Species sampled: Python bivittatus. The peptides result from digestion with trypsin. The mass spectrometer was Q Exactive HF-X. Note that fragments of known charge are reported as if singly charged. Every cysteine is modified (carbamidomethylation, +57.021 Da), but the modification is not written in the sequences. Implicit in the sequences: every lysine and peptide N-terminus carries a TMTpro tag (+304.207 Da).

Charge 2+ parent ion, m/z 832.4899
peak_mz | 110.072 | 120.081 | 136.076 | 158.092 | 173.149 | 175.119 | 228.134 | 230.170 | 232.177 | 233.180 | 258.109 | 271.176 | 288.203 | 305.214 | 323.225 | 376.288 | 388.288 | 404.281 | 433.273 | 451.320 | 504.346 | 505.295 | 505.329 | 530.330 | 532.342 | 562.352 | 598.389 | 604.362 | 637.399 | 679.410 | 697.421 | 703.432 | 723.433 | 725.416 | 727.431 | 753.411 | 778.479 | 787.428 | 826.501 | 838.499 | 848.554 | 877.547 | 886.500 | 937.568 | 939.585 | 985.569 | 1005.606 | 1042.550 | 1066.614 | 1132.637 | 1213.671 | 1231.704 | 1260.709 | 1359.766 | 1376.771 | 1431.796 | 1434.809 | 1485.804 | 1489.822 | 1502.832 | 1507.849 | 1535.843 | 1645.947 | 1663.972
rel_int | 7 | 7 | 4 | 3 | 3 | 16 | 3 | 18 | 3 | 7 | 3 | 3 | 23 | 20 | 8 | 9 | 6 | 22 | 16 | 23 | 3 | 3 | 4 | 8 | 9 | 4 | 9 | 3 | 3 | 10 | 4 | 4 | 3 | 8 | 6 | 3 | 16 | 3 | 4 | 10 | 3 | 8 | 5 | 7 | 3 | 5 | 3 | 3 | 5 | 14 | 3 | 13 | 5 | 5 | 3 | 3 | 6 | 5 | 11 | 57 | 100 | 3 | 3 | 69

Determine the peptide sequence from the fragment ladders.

Charge 2+ and m/z 832.4899 put the neutral mass of the precursor at 1662.965 Da.

For the y series, read from the C-terminus and start from water plus a proton (19.018):
y1 175.119: +156.101 = R
y2 288.203: +113.084 = L/I
y4 530.330: +242.127 = perhaps E + L/I (order unknown)
y6 787.428: +257.098 = perhaps A + W, or C(+57.02) + P, or E + Q (order unknown)
y7 886.500: +99.072 = V
y8 985.569: +99.069 = V
y9 1132.637: +147.068 = F
y10 1231.704: +99.067 = V
Step from the final y ion to the whole peptide (MH+): 432.27 = Q with the terminal +304.21

b-ion series, N-terminus onward, starting at 1.007 (a proton):
b1 433.273: +432.266 = Q with the terminal +304.21
b2 532.342: +99.069 = V
b3 679.410: +147.068 = F
b4 778.479: +99.069 = V
b5 877.547: +99.068 = V
b6 1005.606: +128.059 = Q
b 1376.771: +371.165 = an open gap
Taking water and the last b ion from MH+ leaves 269.19 = perhaps L/I + R (order unknown)

b 1005.606 plus y 530.330 differs from the neutral mass plus two protons by 129.04 = E

Reading, N- to C-terminus: QVFVVQE{242.127}LR (unresolved stretches are given as masses). L = Leu or Ile.

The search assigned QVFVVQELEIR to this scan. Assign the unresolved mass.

242.127 = LE (calculated 242.127)
Total: 1662.963 Da calculated, 1662.965 Da from the precursor.

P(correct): 99%
Explained peaks:
  120.08 immonium F
  158.09 y1-NH3
  175.12 y1
  271.18 y2-NH3
  288.20 y2
  305.21 whole tag
  433.27 b1
  504.35 a2
  530.33 y4
  532.34 b2
  679.41 b3
  778.48 b4
  787.43 y6
  877.55 b5
  886.50 y7
  985.57 y8
  1005.61 b6
  1132.64 y9
  1231.70 y10
  1376.77 b9
  1663.97 p